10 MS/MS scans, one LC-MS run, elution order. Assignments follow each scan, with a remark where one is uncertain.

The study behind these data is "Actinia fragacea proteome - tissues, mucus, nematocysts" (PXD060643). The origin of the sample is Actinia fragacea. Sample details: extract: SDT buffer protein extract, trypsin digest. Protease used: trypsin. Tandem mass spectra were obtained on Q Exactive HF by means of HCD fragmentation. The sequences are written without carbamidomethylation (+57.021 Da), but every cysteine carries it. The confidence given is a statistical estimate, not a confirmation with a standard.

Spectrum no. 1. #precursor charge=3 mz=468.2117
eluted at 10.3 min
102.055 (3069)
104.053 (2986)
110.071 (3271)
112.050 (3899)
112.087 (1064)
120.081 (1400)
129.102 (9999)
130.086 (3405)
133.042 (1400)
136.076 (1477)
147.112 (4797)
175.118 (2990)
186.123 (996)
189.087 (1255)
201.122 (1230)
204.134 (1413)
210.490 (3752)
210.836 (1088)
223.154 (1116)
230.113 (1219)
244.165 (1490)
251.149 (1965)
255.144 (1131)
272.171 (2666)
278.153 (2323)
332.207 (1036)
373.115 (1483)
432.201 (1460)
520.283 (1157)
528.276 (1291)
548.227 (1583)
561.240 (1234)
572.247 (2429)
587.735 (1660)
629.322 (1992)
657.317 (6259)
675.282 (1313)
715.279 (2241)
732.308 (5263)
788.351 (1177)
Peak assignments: -
Leading candidate: no peptide assigned

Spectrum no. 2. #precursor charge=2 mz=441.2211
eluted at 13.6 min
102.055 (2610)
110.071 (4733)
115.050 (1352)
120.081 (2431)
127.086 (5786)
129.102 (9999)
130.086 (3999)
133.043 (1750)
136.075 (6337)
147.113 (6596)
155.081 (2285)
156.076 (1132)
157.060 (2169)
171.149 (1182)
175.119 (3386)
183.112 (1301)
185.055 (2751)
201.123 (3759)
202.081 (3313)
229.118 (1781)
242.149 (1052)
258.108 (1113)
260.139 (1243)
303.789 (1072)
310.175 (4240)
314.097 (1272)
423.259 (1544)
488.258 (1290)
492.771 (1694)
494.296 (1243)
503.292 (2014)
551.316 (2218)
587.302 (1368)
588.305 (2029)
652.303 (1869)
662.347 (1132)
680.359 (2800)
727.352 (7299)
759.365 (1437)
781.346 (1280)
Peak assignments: {"E immonium": 102.055, "y_1-H2O": 129.102, "y_1-NH3": 130.086, "Y immonium": 136.075, "y_1": 147.113, "b_2-NH3": 185.055, "b_2": 202.081, "int(GAL)": 242.149, "int(EGA)": 258.108, "y_2": 310.175, "b_3-NH3": 314.097, "y_3": 423.259, "y_4": 494.296, "y_5": 551.316, "y_6-H2O": 662.347, "y_6": 680.359}
Leading candidate: SNEGALYK (confident)
Modifications: none | Monoisotopic mass: 880.4290 Da | Bonds covered: 6 of 7 | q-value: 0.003

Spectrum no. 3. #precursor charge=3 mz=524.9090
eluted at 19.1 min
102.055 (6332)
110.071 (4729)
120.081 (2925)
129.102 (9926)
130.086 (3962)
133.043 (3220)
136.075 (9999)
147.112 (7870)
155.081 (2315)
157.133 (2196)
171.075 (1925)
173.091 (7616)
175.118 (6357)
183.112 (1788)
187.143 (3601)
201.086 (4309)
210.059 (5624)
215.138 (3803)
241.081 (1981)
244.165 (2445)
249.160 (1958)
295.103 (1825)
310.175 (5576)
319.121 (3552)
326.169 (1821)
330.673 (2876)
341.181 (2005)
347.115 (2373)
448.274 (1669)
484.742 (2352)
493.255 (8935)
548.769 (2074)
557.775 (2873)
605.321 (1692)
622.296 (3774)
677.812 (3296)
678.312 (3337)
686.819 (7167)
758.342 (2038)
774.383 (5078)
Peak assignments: {"E immonium": 102.055, "a_2": 173.091, "y_1": 175.118, "b_2": 201.086, "int(PLD)": 326.169, "y_5++": 330.673, "y_8-NH3++": 484.742, "y_8++": 493.255, "y_9-H2O++": 548.769, "y_9++": 557.775, "y_10++": 622.296, "y_11-H2O++": 677.812, "y_11-H2O++ M+1": 678.312, "y_11++": 686.819, "y_6-NH3": 758.342}
Leading candidate: AEEEEPLDEEARR (confident)
Modifications: none | Monoisotopic mass: 1571.7063 Da | Bonds covered: 6 of 12 | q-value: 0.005

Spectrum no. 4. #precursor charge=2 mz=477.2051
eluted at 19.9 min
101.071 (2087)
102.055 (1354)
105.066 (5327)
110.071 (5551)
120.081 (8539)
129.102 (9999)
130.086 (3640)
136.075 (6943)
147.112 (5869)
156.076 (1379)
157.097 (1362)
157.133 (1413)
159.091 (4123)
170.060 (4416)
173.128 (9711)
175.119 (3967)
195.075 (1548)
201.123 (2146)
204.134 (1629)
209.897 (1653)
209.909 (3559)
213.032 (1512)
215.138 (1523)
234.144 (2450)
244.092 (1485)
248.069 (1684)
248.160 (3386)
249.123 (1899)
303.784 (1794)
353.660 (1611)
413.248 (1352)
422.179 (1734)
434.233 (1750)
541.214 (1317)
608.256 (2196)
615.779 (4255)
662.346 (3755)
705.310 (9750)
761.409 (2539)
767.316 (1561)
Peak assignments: -
Leading candidate: unknown

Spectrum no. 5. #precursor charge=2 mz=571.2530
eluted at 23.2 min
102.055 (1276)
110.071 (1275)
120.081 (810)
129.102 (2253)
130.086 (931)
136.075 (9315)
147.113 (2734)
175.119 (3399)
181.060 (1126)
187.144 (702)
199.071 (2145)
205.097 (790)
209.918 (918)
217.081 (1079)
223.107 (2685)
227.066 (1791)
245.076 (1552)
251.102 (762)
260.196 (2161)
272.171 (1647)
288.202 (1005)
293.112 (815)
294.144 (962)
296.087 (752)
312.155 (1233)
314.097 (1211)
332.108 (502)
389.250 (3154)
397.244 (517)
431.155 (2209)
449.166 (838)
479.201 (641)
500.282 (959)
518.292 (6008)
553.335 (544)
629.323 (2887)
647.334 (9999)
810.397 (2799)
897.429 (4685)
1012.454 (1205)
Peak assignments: -
Leading candidate: not identified

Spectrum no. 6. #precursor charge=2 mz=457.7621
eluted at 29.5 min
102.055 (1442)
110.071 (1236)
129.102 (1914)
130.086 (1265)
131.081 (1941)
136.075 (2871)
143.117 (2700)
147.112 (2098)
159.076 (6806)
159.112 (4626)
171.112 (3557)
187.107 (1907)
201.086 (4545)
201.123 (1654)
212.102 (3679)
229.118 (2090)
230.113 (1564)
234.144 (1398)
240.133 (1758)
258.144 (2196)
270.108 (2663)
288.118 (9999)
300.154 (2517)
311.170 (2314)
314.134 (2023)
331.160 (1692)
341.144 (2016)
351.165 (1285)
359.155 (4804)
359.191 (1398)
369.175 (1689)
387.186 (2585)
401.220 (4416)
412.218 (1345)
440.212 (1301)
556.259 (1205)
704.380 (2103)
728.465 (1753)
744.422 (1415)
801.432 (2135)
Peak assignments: {"E immonium": 102.055, "y_1-H2O": 129.102, "y_1-NH3": 130.086, "y_1": 147.112, "y_7++": 401.220, "b_5": 556.259, "y_6": 704.380, "y_7": 801.432}
Leading candidate: IPTDELVK (leaning)

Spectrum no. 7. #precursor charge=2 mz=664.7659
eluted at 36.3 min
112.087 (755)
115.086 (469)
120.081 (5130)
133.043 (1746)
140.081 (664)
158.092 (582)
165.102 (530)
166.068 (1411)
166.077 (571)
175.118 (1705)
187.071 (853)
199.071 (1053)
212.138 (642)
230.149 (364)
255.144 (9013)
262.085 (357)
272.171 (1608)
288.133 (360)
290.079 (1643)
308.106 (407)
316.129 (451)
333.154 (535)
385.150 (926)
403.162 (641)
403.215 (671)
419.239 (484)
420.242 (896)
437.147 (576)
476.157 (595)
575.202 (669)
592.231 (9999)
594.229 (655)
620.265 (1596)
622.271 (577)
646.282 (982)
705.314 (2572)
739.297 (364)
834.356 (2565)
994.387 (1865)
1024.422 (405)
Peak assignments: -
Leading candidate: no confident match

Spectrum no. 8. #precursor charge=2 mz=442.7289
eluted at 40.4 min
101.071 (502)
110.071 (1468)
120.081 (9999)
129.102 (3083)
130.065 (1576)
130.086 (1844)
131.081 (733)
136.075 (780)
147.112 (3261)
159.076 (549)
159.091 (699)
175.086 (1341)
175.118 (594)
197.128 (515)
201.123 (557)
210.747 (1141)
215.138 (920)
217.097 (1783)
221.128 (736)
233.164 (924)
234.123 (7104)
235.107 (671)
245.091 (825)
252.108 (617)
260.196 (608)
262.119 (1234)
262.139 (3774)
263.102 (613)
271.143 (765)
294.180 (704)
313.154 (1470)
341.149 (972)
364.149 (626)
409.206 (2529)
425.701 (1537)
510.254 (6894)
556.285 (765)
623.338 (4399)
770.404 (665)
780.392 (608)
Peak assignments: {"F immonium": 120.081, "y_1-H2O": 129.102, "y_1-NH3": 130.086, "y_1": 147.112, "int(IT-H2O)": 197.128, "int(IT)": 215.138, "a_2": 234.123, "int(FD-CO)": 235.107, "b_2-NH3": 245.091, "b_2": 262.119, "y_2": 262.139, "int(FD)": 263.102, "int(TFD)": 364.149, "y_3": 409.206, "y_4": 510.254, "y_5": 623.338, "y_6": 770.404}
Leading candidate: NFITFDK (fairly confident)
Modifications: none | Monoisotopic mass: 883.4440 Da | Bonds covered: 6 of 6 | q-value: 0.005

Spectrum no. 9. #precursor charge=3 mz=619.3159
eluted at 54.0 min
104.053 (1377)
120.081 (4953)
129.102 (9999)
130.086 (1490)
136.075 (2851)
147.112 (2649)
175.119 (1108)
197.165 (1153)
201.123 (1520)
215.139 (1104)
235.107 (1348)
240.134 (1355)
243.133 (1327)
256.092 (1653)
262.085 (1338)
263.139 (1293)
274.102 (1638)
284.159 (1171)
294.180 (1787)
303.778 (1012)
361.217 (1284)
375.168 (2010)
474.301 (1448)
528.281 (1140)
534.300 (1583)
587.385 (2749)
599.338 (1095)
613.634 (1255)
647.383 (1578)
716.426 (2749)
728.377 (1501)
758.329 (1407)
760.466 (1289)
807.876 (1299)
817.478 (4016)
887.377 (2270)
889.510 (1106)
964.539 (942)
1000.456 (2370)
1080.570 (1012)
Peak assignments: -
Leading candidate: unknown

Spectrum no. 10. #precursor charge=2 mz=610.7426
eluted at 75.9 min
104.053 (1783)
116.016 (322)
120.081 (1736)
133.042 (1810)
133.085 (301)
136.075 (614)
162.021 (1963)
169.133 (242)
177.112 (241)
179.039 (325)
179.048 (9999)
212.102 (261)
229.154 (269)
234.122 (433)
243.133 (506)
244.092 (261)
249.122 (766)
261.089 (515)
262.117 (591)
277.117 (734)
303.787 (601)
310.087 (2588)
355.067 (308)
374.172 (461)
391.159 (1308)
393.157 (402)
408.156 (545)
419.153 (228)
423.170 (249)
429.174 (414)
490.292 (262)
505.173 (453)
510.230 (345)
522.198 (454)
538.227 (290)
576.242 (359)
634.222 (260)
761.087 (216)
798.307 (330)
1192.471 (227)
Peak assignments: -
Leading candidate: unknown